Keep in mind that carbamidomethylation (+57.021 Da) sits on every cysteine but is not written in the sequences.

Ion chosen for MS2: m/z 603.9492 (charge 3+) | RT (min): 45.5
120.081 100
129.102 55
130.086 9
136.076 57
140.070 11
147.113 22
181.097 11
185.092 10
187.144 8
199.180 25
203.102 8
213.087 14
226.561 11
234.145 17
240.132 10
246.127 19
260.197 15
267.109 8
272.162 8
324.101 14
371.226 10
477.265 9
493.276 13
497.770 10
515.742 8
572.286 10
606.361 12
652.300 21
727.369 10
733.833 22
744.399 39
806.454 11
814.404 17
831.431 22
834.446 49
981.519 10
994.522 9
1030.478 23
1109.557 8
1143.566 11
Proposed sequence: ETIYCITDHENSLSK
Confidence in the match: confident, 99%
Alternatives: -
Molecular formula: C76H120N20O29S | Precursor error: +0.4 ppm | Intensity explained: 39% | Backbone bonds with an ion: 7 of 14 | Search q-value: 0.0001 | From protein: Glycosyl transferase (Ferpe_0112, H9U9T0) | Residues the ladder does not order: E1-I3, T7-D8, H9-L13
Marked peaks:
- 147.113: y1+
- 234.145: y2+
- 814.404: y7+
- 1030.478: y9+
- 515.742: y9++
- 1143.566: y10+
- 572.286: y10++
- 652.300: y11++
- 733.833: y12++
- 129.102: y1-H2O+
- 130.086: y1-NH3+
- 213.087: b2-H2O+
- 203.102: a2+
- 136.076: imm. Y

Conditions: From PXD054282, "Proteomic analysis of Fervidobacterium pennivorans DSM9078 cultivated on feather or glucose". Origin (species): Fervidobacterium pennivorans DSM 9078. The digest was prepared with trypsin. Spectra were acquired on Orbitrap Exploris 480.